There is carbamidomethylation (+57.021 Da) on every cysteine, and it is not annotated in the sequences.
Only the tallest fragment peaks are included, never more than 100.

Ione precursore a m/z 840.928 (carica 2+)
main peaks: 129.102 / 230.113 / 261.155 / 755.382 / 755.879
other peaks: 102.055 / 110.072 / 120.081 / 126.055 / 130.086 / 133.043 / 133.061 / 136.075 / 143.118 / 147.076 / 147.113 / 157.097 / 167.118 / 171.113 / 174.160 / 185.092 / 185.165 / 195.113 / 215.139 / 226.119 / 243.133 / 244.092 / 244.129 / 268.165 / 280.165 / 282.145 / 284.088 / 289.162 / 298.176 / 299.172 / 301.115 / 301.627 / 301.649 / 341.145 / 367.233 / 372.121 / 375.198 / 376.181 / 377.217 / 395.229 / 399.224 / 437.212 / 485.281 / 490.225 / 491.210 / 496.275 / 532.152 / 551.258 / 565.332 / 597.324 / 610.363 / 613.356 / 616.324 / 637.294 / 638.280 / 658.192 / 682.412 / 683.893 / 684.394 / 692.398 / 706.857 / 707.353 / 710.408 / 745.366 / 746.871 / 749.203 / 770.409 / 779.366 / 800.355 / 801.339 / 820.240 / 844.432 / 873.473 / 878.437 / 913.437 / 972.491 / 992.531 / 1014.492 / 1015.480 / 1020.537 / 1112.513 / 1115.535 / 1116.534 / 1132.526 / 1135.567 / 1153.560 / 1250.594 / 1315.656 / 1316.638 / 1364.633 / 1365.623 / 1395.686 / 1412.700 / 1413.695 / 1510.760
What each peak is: y1 (147.113) | y2 (261.155) | y3 (376.181) | y4 (491.210) | y5 (638.280) | y6 (801.339) | y8 (1015.480) | y9 (1116.534) | y11 (1316.638) | y12 (1413.695) | y12++ (707.353) | y13 (1510.760) | y13++ (755.879) | b2 (171.113) | b3 (268.165) | b6 (565.332) | y1-H2O (129.102) | y1-NH3 (130.086) | y2-NH3 (244.129) | y12-H2O (1395.686) | y13-H2O++ (746.871) | a2 (143.118) | internal PSI-H2O (280.165) | internal PPS (282.145) | internal PSI (298.176) | internal LPPS (395.229) | internal PSIT (399.224) | internal PPSIT (496.275) | internal PPSITT (597.324) | internal PSITTL (613.356) | imm F (120.081) | imm Y (136.075)
Sequences that fit:
- GLPPSITTLYFDN(deam)NK: 0.30

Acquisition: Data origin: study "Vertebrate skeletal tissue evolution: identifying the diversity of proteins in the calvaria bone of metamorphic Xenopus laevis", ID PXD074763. The sample was obtained from Xenopus laevis. The sample: material: calvaria bone (frontoparietal); time: stage NF60 (metamorphic tadpole). Digestion of the proteins employed trypsin. MS/MS on Q Exactive HF-X, fragmentation by HCD.